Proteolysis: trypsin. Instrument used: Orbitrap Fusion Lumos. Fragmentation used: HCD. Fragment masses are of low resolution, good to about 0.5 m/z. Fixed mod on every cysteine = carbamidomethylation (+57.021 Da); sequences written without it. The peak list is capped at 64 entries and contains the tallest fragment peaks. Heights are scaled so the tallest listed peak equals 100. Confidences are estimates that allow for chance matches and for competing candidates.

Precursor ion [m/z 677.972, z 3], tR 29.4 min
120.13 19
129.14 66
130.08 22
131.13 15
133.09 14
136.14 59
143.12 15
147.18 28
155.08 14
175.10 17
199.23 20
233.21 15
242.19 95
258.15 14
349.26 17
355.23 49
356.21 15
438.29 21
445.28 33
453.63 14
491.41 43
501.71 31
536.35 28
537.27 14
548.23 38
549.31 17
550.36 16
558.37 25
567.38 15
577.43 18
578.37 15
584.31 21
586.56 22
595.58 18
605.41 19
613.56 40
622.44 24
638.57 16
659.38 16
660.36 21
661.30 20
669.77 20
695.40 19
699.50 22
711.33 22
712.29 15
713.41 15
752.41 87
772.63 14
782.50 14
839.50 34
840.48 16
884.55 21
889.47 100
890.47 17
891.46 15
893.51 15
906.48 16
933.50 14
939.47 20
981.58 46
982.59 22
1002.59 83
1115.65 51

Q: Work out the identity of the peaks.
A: 129.14 y1-H2O, 136.14 immonium Y, 147.18 y1, 491.41 y4, 501.71 y9(2+), 548.23 y5, 549.31 y5 M+1, 660.36 y12(2+), 695.40 b7-H2O, 711.33 y6, 782.50 y7, 839.50 y8, 840.48 y8 M+1, 933.50 b9, 1002.59 y9

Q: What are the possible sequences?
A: KCPVNGGYGPYGAYGPCSK - high

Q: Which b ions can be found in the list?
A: b9.

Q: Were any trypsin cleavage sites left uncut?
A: Yes; the enzyme missed 1, after K1.